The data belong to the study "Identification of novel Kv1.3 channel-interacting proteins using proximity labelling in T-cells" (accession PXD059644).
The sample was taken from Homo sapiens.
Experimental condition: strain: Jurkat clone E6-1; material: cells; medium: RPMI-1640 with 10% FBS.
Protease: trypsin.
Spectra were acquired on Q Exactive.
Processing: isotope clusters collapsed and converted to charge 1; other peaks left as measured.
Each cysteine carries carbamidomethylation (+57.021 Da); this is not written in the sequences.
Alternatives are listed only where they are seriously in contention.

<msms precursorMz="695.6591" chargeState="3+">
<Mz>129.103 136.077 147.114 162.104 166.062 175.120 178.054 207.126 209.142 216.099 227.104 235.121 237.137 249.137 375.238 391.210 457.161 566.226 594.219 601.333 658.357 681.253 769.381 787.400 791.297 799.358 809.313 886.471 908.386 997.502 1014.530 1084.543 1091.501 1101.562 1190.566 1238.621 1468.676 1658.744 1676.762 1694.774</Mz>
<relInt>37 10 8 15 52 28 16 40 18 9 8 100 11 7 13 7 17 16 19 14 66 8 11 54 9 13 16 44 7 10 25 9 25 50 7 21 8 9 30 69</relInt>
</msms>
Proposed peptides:
1. GVPHPEDDHSQVEGPESLR: 0.99
PTMs: none; Bonds covered: 12 of 18; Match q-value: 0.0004; Source protein: Pyridoxal-dependent decarboxylase domain-containing protein 1 (PDXDC1, Q6P996); Residues: 770-788; Taxon: Homo sapiens; Precursor neutral mass: 2083.955 Da; Residues whose order the peaks leave open: G1-H4, P15-E16, S17-L18
Annotated peaks: 129.10 a2; 175.12 y1; 207.13 int PH-28; 216.10 int SQ; 227.10 int PE; 235.12 int PH; 375.24 y3; 391.21 b4; 457.16 int PEDD; 594.22 int PEDDH; 601.33 y5; 658.36 y6; 681.25 int PEDDHS; 787.40 y7; 799.36 y14^2+; 886.47 y8; 997.50 y9-17; 1014.53 y9; 1084.54 y10-17; 1101.56 y10; 1238.62 y11; 1468.68 y13; 1676.76 y15-18; 1694.77 y15